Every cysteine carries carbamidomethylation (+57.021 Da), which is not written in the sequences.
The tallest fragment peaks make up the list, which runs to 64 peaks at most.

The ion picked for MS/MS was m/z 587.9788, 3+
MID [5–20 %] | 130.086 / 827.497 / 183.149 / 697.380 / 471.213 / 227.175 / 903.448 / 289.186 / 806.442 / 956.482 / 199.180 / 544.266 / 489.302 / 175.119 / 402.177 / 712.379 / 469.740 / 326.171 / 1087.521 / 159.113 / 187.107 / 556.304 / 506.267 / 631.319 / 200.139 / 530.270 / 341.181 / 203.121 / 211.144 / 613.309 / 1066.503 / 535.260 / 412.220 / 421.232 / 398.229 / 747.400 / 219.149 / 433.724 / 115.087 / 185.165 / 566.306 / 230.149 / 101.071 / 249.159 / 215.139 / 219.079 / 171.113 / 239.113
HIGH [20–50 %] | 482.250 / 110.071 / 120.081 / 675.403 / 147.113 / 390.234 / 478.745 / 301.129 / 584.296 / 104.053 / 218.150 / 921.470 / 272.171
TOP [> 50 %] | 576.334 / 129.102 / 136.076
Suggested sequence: TKYHTPLDMVSVTAAK
P(correct): 0.99
Mods: none
Chemical formula: C78H128N20O24S
Mass error: +0.8 ppm
Protein match: Nebulin (NEB, P20929)
Species: Homo sapiens
Neutral mass: 1760.915 Da
Order not shown by the fragments: T1-K2, Y3-H4, P6-L7
Labelled peaks:
mz,ion
104.053,M immonium
110.071,H immonium
129.102,y1-18
130.086,y1-17
136.076,Y immonium
147.113,y1
183.149,internal PL-28
187.107,y4-17^2
200.139,y2-18
211.144,internal PL
218.150,y2
230.149,b2
239.113,internal HT
289.186,y3
301.129,internal YH
326.171,internal PLD
390.234,y4
402.177,internal YHT
421.232,b7^2
469.740,b8-18^2
478.745,b8^2
489.302,y5
530.270,b4
535.260,b9-18^2
544.266,b9^2
566.306,y11^2
576.334,y6
613.309,b5-18
631.319,b5
675.403,y7
806.442,y8
921.470,y9
956.482,b8
1087.521,b9

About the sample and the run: Origin (species): Homo sapiens. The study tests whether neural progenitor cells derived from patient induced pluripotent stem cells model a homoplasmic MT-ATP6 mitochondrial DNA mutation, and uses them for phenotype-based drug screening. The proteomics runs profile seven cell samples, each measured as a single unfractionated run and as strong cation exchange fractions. The sample: method: strong cation exchange fractionation; extract: strong cation exchange peptide fraction; fraction: SCX fraction X. Proteins were cut into peptides with trypsin. Spectra were acquired by HCD fragmentation.